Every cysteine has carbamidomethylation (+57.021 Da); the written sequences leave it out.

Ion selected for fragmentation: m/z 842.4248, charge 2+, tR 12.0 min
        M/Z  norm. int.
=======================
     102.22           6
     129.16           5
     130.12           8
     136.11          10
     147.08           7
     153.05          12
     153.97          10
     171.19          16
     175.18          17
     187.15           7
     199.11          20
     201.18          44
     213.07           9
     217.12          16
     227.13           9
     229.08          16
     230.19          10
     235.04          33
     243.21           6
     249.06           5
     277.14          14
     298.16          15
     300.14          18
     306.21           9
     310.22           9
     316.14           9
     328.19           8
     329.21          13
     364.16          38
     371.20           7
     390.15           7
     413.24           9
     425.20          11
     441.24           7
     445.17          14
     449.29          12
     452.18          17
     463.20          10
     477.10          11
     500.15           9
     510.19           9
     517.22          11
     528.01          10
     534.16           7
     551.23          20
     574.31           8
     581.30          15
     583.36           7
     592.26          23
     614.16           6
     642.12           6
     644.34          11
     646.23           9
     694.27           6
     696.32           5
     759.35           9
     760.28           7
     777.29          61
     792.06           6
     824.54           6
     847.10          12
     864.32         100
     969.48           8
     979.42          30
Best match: TPESEGNPLLEQLEK, fairly confident, 90%
Modifications: none
Bonds covered: 8 of 14
Peak identities: [(147.08, "y1+"), (517.22, "y4+"), (646.23, "y5+"), (759.35, "y6+"), (969.48, "y8+"), (792.06, "y14++"), (199.11, "b2+"), (328.19, "b3+"), (129.16, "y1-H2O+"), (130.12, "y1-NH3+"), (371.20, "y3-H2O+"), (310.22, "b3-H2O+"), (583.36, "b6-H2O+"), (171.19, "a2+"), (300.14, "a3+")]

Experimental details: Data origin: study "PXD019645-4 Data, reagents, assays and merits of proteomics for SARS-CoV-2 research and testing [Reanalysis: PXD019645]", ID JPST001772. The protease here was trypsin. MS instrument: Orbitrap Fusion Lumos. The fragment scans are low resolution (about ±0.5 m/z).